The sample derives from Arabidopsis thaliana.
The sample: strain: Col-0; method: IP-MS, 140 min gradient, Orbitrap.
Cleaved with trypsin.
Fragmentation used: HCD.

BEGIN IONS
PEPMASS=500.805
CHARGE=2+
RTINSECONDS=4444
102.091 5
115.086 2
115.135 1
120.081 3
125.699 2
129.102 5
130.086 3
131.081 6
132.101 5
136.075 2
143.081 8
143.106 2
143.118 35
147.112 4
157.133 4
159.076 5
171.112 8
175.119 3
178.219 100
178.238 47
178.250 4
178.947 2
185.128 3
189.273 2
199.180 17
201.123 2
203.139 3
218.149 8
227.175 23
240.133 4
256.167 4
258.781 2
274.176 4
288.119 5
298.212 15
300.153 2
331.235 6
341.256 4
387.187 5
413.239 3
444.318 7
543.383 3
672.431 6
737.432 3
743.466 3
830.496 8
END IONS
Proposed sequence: GLSAEVLLAK
Confidence in the match: almost certain
Close rivals: none
PTMs: none
Formula: C45H81N11O14
Matched intensity: 33%
Bond coverage: 8 of 9
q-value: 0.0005
Order not shown by the fragments: G1-L2
Peak annotations:
  147.112 y1
  218.149 y2
  331.235 y3
  444.318 y4
  543.383 y5
  672.431 y6
  743.466 y7
  830.496 y8
  171.112 b2
  129.102 y1-H2O
  130.086 y1-NH3
  201.123 y2-NH3
  240.133 b3-H2O
  143.118 a2
  288.119 internal SAE
  298.212 internal LLA
  300.153 internal AEV
  387.187 internal SAEV
  413.239 internal AEVL